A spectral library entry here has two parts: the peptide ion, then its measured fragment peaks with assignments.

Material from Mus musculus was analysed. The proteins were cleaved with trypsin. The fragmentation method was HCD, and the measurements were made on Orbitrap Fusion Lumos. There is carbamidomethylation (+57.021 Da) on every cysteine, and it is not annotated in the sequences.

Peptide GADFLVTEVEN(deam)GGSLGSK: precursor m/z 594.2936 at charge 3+
145.060  5
154.097  15
155.081  16
172.107  17
175.119  15
178.233  7
182.092  15
183.076  11
183.112  10
199.071  20
200.103  11
201.123  11
203.102  8
217.081  6
229.118  6
231.097  15
232.140  17
235.107  7
244.092  9 [b_3]
261.159  6
263.102  6
272.168  6
274.103  5
291.166  15 [y_3]
299.136  8
309.119  17
312.155  6
326.146  7
327.130  14
328.199  6
330.167  5
343.161  6
345.225  15
363.168  6 [a_4]
376.187  5
391.160  5 [b_4]
438.162  20
455.190  5
456.175  12
458.309  15
504.238  6 [b_5]
529.345  21
548.301  9 [y_6]
555.248  5
576.307  11
585.317  84
603.327  6
605.324  17 [y_7]
616.378  100
715.446  54
720.353  41 [y_8]
826.487  6
831.383  11 [y_9-18]
844.488  21
849.393  33 [y_9]
859.511  5
912.498  6
931.516  14
948.468  14 [y_10]
988.540  77
1017.526  8
1059.574  20
1060.565  10
1178.555  6 [y_12]
Estimated probability: 0.99